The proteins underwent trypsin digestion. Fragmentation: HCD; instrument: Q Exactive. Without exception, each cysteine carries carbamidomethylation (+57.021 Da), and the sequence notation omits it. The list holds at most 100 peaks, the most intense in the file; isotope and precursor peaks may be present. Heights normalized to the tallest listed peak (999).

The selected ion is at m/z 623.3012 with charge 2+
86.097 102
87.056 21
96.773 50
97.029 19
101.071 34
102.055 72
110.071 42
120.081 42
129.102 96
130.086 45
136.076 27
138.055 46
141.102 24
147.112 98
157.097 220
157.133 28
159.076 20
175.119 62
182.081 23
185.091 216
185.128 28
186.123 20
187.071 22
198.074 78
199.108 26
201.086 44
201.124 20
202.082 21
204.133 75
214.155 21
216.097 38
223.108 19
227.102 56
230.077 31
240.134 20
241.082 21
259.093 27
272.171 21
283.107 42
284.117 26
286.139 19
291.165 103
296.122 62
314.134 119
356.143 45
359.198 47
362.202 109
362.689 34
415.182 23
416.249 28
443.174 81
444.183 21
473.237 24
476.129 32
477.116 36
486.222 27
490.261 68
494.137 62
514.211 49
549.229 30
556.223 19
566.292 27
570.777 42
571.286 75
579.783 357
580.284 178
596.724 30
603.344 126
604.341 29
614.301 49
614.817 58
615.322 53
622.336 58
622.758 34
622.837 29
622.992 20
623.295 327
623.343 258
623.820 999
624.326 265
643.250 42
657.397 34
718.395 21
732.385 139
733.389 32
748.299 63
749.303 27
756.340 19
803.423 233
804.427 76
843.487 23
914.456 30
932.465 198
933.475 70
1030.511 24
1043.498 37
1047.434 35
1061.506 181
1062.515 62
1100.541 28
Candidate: SPEEAELQASGK (0.99)
Theoretical neutral mass: 1244.5885 Da
Error: -0.5 ppm
Intensity explained: 55%
Cleavages seen: 11 of 11
Measured neutral mass: 1244.588 Da
Residues whose order the peaks leave open: none
Peak labels: 86.097 is imm(L/I) | 101.071 is imm(Q) | 102.055 is imm(E) | 129.102 is y1-H2O | 130.086 is y1-NH3 | 147.112 is y1 | 157.097 is a2 | 159.076 is int(AS) | 185.091 is b2 | 186.123 is y2-H2O | 199.108 is int(PE-CO) | 201.086 is int(EA) | 204.133 is y2 | 216.097 is int(ASG) | 227.102 is int(PE) | 241.082 is int(EE-H2O) | 259.093 is int(EE) | 286.139 is a3 | 291.165 is y3 | 296.122 is b3-H2O | 314.134 is b3 | 356.143 is int(PEE) | 362.202 is y4 | 415.182 is a4 | 443.174 is b4 | 473.237 is y5-NH3 | 490.261 is y5 | 514.211 is b5 | 556.223 is int(PEEAE) | 570.777 is y11-H2O²⁺ | 579.783 is y11²⁺ | 580.284 is y11²⁺ isotope | 603.344 is y6 | 623.295 is p²⁺ | 643.250 is b6 | 732.385 is y7 | 733.389 is y7 isotope | 756.340 is b7 | 803.423 is y8 | 804.427 is y8 isotope | 914.456 is y9-H2O | 932.465 is y9 | 933.475 is y9 isotope | 1043.498 is y10-H2O | 1061.506 is y10 | 1062.515 is y10 isotope